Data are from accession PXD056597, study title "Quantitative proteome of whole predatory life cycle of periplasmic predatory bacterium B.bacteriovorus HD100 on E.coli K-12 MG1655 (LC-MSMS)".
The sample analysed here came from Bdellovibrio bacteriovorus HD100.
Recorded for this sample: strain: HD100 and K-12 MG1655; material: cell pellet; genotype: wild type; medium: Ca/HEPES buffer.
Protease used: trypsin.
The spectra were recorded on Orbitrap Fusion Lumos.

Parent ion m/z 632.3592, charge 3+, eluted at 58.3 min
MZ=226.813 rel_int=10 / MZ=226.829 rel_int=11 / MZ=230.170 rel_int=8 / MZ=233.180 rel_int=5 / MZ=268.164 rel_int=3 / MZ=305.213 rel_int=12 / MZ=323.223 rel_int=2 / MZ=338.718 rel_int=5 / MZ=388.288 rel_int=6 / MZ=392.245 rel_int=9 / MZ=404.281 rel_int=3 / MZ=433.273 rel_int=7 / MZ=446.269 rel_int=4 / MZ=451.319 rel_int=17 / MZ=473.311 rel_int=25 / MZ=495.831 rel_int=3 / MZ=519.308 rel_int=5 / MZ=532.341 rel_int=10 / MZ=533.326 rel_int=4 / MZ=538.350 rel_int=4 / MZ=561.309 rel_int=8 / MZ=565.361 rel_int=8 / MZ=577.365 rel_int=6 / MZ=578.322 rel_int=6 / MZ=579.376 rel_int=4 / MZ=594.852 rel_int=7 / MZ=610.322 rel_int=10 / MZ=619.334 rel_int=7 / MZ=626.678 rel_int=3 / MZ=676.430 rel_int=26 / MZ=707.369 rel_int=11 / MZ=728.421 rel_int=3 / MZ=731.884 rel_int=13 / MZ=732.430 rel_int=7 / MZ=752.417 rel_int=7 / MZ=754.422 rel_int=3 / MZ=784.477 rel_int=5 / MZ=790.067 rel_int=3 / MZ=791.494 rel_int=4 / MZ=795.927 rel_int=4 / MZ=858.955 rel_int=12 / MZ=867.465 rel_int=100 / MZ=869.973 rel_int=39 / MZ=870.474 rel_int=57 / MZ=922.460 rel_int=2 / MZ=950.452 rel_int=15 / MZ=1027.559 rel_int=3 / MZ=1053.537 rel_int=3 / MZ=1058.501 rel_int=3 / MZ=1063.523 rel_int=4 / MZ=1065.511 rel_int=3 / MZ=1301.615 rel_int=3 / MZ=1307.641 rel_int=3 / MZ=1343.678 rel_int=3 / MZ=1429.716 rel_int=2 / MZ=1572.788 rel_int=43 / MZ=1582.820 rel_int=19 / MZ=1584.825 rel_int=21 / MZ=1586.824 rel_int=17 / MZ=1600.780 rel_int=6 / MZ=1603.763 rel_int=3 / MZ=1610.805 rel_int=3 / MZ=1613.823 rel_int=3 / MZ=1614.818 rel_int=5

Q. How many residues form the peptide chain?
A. 10 residues.

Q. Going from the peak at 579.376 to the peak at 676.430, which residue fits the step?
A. A gap of 97.054 fits proline (P), residue mass 97.053.

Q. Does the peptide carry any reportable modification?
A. Yes, the peptide has a TMTpro tag on the N-terminus and a TMTpro tag on K10.

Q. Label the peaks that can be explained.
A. 451.32 (y1), 579.38 (y2), 676.43 (y3), 338.72 (y3++), 473.31 (y5++), 594.85 (y7++), 752.42 (y9++), 392.25 (b1), 578.32 (b2), 707.37 (b3), 950.45 (b5), 610.32 (b7++), 922.46 (a5), 626.68 (precursor-NH3+++), 305.21 (whole tag)

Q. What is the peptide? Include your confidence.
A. (tmtpro)-SWENELRPQK(tmtpro) - very strong, 99%

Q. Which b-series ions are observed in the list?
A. b1, b2, b3, b5 and b7.

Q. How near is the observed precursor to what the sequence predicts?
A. Error 0.0 ppm vs. calculated m/z 632.3592.